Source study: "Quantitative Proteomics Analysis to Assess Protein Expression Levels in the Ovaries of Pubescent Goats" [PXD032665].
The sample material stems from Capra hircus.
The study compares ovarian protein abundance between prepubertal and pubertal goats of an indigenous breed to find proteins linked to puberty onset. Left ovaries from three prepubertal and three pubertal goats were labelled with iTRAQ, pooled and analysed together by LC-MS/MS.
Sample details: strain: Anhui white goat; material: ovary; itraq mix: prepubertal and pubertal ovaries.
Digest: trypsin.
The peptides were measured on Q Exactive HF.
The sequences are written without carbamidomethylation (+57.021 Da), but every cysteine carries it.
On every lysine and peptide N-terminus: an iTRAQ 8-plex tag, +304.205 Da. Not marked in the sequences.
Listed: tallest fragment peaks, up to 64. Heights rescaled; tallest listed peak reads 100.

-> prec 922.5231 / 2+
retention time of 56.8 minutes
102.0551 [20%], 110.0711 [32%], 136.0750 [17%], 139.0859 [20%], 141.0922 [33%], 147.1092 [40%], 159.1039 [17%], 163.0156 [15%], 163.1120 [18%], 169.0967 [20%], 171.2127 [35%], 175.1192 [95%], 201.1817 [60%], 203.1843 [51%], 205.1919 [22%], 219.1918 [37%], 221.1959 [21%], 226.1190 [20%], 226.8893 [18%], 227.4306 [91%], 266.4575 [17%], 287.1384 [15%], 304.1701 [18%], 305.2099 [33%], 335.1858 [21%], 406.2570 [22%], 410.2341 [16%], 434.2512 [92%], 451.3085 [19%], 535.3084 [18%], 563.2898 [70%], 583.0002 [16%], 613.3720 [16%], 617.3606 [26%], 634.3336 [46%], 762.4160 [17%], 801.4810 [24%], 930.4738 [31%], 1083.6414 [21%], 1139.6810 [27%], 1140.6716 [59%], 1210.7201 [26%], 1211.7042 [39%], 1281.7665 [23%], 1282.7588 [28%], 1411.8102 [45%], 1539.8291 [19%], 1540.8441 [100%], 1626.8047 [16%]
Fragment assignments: 175.1192: y1 +R; 617.3606: y5; 801.4810: y7 +AL; 1139.6810: y11; 1210.7201: y12 +A; 1281.7665: y13 +A; 434.2512: b1 +E; 563.2898: b2 +E; 634.3336: b3 +A; 930.4738: b7; 287.1384: y2-NH3; 406.2570: a1; 535.3084: a2; 226.1190: AGP internal; 102.0551: Imm-E; 305.2099: intact tag; 1282.7588: y13 iso1
Proposed peptides:
1. EEAAGPALALSLIER, 99%
Mods: only the fixed ones; Molecular formula: C74[13C]7H138N21[15N]O26; Calculated mass: 1843.0358 Da; Mass error: -2.2 ppm; Intensity explained: 38%; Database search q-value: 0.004; Precursor neutral mass: 1843.032 Da; Order not fixed by the main ion series: G5-A7, A9-L10, S11-E14